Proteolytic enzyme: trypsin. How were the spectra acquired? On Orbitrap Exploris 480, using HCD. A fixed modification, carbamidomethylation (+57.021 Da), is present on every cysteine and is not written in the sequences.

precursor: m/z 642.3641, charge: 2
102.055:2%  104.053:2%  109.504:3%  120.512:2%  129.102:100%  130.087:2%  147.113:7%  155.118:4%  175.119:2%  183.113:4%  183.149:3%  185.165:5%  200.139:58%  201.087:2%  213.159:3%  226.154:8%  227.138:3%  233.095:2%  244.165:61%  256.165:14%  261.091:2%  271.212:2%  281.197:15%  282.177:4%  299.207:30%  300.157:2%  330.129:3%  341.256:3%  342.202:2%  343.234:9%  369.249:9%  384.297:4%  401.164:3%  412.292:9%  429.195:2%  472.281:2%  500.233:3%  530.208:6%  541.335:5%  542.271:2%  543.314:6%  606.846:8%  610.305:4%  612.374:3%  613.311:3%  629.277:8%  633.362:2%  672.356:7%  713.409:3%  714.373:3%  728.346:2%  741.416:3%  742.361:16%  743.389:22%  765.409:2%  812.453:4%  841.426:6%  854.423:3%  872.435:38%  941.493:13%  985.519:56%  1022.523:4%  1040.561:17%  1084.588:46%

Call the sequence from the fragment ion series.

Precursor (2+) at m/z 642.3641: neutral mass 1282.714 Da.

y ladder, starting at 19.018 for water plus a proton, read from the C-terminus:
y1 147.113: +128.095 = K
y2 244.165: +97.052 = P
y3 343.234: +99.069 = V
y4 472.281: +129.047 = E
y5 543.314: +71.033 = A
y6 672.356: +129.042 = E
y7 743.389: +71.033 = A
y8 872.435: +129.046 = E
y9 985.519: +113.084 = L/I
y10 1084.588: +99.069 = V
Subtracting the last y ion from MH+: 199.13 = possibly A + K (order not shown)

b ladder, starting at 1.007 for a proton, read from the N-terminus:
b2 200.139: +199.132 = possibly A + K (order not shown)
b3 299.207: +99.068 = V
b4 412.292: +113.085 = L/I
b5 541.335: +129.043 = E
b6 612.374: +71.039 = A
b7 741.416: +129.042 = E
b8 812.453: +71.037 = A
b9 941.493: +129.040 = E
b10 1040.561: +99.068 = V
Last b ion to MH+ minus water: 225.15 = possibly K + P (order not shown)

Combined: {199.132}VLEAEAEVPK. These steps give only the mass of each gap. Leu and Ile weigh the same, so both are written L.

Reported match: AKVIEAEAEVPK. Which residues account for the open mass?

199.132 Da is AK, whose residues add up to 199.132.
The peptide's calculated mass is 1282.713 Da.

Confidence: 0.99
Annotated peaks:
immonium E	102.055
y1-H2O	129.102
y1-NH3	130.087
y1	147.113
b2-NH3	183.113
internal-VI-CO	185.165
b2	200.139
internal-EA	201.087
internal-VI	213.159
y2-H2O	226.154
y2-NH3	227.138
y2	244.165
a3	271.212
b3-H2O	281.197
b3	299.207
internal-AEV	300.157
internal-EAE	330.129
internal-KVI	341.256
internal-VIE	342.202
y3	343.234
a4	384.297
internal-EAEA	401.164
b4	412.292
internal-EAEV	429.195
y4	472.281
b5	541.335
y5	543.314
y11^2	606.846
b6	612.374
prec-H2O^2	633.362
y6	672.356
b7	741.416
y7	743.389
b8	812.453
y8-H2O	854.423
y8	872.435
b9	941.493
y9	985.519
b10	1040.561
y10	1084.588